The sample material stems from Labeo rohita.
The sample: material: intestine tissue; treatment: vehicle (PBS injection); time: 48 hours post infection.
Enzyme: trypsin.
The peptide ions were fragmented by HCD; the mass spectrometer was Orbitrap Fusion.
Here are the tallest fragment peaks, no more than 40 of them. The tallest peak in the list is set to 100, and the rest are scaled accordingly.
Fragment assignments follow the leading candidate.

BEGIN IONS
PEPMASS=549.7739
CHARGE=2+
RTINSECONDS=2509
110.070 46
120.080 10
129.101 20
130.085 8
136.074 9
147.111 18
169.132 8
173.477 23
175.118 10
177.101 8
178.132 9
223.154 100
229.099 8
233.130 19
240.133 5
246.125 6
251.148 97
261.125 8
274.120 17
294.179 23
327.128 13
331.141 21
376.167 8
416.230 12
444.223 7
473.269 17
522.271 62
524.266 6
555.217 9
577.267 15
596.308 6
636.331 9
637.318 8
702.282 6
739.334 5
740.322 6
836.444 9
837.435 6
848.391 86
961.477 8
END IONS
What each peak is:
* 147.11 = y1 +K
* 294.18 = y2 +F
* 522.27 = y4 +PM
* 848.39 = y7 +PND
* 961.48 = y8 +L
* 251.15 = b2 +HL
* 577.27 = b5 +PND
* 129.10 = y1-H2O
* 130.09 = y1-NH3
* 223.15 = a2
* 229.10 = int(PM)
* 327.13 = int(PND)
* 376.17 = int(PMF)
* 555.22 = int(PNDPM)
* 702.28 = int(PNDPMF)
* 110.07 = H immonium
* 120.08 = F immonium
Peptide call: HLPNDPMFK [almost certain, 99%]
Mods: none
Elemental formula: C50H75N13O13S
Calculated monoisotopic mass: 1097.5328 Da
Mass error: +0.4 ppm
Matched intensity: 70%
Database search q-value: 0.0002
Neutral mass: 1097.533 Da